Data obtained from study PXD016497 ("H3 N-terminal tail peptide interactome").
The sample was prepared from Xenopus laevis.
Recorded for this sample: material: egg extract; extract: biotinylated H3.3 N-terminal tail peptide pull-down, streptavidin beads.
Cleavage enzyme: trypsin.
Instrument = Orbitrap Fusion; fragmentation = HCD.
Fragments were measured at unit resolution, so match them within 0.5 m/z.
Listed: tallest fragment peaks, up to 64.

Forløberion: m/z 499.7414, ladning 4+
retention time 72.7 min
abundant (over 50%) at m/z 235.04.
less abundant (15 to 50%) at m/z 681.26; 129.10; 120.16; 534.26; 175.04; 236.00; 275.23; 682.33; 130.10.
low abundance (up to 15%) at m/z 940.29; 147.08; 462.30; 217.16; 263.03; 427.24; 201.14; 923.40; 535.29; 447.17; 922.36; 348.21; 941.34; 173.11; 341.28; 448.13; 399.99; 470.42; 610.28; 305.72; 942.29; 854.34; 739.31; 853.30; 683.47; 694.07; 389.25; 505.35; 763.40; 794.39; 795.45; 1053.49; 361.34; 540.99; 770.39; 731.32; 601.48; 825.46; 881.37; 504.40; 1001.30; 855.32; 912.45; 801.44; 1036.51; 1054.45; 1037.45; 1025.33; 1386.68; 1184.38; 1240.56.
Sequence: DFPLHFDENSLFSGDKK, probability 99%
Modifications: none | Calculated mass: 1994.9374 Da | Mass error: -0.5 ppm | Share of listed intensity explained: 57% | Cleavages seen: 10 of 16 | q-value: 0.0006 | Measured neutral mass: 1994.936 Da
Peak annotations: imm. F (120.16); y1-H2O+ (129.10); y1+ (147.08); a2+ (235.04); b2+ (263.03); y2+ (275.23); b5++ (305.72); y6++ (341.28); y4+ (447.17); y5+ (534.26); y5+ isotope (535.29); b5+ (610.28); y6+ (681.26); y6+ isotope (682.33); y12++ (694.07); b6-H2O+ (739.31); y7+ (794.39); b7-H2O+ (854.34); b7-H2O+ isotope (855.32); y8+ (881.37); b8+ (1001.30); y12+ (1386.68)